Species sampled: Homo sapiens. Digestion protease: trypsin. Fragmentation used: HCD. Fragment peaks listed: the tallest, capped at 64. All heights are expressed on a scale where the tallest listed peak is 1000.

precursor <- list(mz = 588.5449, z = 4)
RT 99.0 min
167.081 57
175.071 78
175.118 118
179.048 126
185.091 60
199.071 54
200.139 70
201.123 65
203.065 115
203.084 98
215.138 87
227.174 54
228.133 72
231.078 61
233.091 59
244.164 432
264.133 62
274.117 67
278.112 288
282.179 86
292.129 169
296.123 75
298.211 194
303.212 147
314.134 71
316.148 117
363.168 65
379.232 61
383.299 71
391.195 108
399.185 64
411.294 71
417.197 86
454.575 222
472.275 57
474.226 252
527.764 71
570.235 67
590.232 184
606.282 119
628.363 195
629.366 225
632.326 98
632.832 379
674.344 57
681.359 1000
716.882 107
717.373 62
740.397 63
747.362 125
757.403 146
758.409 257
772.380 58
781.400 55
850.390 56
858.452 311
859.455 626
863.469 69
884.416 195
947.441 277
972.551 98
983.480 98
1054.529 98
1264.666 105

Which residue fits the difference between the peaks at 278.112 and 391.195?
The gap equals 113.083 and corresponds to leucine or isoleucine (L/I), which has a residue mass of 113.084.

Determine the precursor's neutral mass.
The neutral mass is 2350.150 Da, from (m/z − 1.00728) × 4.

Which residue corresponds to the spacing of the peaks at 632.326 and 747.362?
The gap amounts to 115.036; the matching residue is aspartate (D) at residue mass 115.027.

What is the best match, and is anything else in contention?
#1 YNLSQPSEAPPLAVHDEAEKR (prob. 0.99)

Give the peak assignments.
175.12: y1 | 278.11: b2 | 282.18: internal-PLA | 296.12: internal-PSE-H2O | 303.21: y2 | 314.13: internal-PSE | 379.23: internal-APPL | 391.20: b3 | 454.58: y12^3+ | 527.76: y9^2+ | 606.28: b5 | 632.33: y5 | 632.83: y11^2+ | 681.36: y12^2+ | 716.88: y13^2+ | 747.36: y6 | 781.40: y14^2+ | 884.42: y7 | 983.48: y8 | 1054.53: y9 | 1264.67: y11
Further peaks fit a co-eluting peptide: SDITEGVDIPK (2+), giving 203.07: b2 | 244.16: y2 | 316.15: b3 | 417.20: b4 | 472.28: y4 | 628.36: y6 | 757.40: y7 | 858.45: y8